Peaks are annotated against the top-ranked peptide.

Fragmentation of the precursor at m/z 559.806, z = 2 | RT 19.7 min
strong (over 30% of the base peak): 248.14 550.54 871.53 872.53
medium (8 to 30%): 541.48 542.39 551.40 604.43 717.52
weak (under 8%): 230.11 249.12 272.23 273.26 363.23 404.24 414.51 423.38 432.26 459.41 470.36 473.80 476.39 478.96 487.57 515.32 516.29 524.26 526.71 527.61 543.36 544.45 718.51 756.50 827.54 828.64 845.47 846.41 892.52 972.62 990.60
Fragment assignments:
ion	m/z
b8	871.53
b8 isotope	872.53
parent-H2O 2+	550.54
y2	248.14
y5	604.43
y6	717.52
y4	476.39
b5	515.32
b9	972.62
b7	756.50
y6 isotope	718.51
y3	363.23
y7-H2O	827.54
y7 2+	423.38
y4-NH3	459.41
Best match: SGEQLKLDTK
Est. probability: 99%
PTMs: none | Formula: C47H83N13O18 | Calculated mass: 1117.5979 Da | Cleavages seen: 7 of 9 | Observed mass: 1117.597 Da

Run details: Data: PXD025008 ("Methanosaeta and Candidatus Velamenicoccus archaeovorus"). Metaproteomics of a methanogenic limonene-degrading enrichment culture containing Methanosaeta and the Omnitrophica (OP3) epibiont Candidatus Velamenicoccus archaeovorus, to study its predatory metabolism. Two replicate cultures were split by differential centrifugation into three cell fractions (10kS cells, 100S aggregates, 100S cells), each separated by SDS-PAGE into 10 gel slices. Sample conditions: run type: fraction series; organism: Methanosaeta and Candidatus Velamenicoccus archaeovorus (enrichment culture); material: cells; medium: methanogenic medium with limonene as carbon source; fraction: gel slice 10. Proteins were proteolysed with trypsin. The instrument was LTQ Orbitrap Velos, and the fragmentation method was CID. The fragment scans are low resolution (about ±0.5 m/z).